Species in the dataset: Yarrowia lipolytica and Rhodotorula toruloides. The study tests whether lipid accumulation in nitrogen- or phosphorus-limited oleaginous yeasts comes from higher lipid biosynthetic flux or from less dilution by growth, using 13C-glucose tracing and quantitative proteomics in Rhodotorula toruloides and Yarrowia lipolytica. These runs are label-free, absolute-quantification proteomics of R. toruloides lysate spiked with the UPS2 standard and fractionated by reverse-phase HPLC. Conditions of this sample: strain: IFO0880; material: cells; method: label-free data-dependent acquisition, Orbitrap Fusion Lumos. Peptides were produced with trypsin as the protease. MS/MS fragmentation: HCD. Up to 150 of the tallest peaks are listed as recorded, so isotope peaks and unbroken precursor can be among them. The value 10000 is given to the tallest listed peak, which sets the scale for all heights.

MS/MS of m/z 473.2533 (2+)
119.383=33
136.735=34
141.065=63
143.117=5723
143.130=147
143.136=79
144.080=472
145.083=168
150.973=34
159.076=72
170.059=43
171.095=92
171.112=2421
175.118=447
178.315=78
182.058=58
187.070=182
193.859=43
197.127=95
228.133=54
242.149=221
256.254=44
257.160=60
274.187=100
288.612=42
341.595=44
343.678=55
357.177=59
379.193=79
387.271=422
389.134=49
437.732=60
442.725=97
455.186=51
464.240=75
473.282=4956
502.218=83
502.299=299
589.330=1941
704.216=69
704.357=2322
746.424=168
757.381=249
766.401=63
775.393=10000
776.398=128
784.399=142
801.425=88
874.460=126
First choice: AVADSDLVR (moderate, 65%) / AVADSDIVR (very low, 35%)
These differ only by I and L, which have the same mass.
Precursor neutral mass: 944.492 Da
Peak identities, assuming the first:
- 175.118: y1
- 274.187: y2
- 387.271: y3
- 502.299: y4
- 589.330: y5
- 704.357: y6
- 775.393: y7
- 874.460: y8
- 437.732: y8²⁺
- 171.112: b2
- 242.149: b3
- 357.177: b4
- 257.160: y2-NH3
- 343.678: y6-H2O²⁺
- 757.381: y7-H2O
- 379.193: y7-H2O²⁺
- 143.117: a2
- 159.076: int(AD-CO)
- 187.070: int(AD)
- 776.398: y7 13C